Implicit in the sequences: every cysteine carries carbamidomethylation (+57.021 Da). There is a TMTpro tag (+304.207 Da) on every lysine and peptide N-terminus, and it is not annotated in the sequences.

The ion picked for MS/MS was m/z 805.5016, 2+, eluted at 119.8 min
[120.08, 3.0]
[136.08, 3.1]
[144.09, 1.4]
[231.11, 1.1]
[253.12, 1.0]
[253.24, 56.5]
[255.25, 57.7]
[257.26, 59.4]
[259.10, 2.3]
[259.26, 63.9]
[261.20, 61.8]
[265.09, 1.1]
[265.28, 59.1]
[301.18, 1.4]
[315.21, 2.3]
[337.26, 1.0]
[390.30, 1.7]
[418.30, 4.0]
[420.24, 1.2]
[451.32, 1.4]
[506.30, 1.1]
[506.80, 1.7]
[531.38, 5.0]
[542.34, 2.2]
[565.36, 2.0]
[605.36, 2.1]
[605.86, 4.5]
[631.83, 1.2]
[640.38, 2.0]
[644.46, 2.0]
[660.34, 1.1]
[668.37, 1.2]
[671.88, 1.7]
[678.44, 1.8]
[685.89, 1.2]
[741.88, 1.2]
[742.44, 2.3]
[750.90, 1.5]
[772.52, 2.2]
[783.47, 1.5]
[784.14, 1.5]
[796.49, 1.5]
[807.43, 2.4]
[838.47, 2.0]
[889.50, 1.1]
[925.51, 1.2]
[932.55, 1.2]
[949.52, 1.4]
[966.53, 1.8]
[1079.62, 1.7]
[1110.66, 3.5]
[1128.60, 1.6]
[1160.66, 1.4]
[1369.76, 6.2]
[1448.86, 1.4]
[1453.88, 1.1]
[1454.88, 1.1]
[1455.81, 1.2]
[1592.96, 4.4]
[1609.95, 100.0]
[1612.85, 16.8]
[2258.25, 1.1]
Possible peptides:
  IILQCLNK 90%
Chemical formula: C60[13C]14H130N14[15N]4O18S; Mass error: +0.3 ppm; Explained intensity: 5%; Backbone bonds with an ion: 7 of 7; Stretches of unproven order: none
Fragment ions:
- a1, 390.30
- b1, 418.30
- y1, 451.32
- b2, 531.38
- y2, 565.36
- b3, 644.46
- y3, 678.44
- b4, 772.52
- p-H2O++, 796.49
- y4, 838.47
- b5, 932.55
- y5-NH3, 949.52
- y5, 966.53
- y6, 1079.62

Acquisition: Organism of origin: Cricetulus griseus. Experimental condition: run type: fraction series; strain: CHO-K1 GS; material: cells; extract: tryptic peptides, high pH reversed-phase fraction; fraction: fraction 4. Digestion enzyme: trypsin. Instrument used: timsTOF Pro.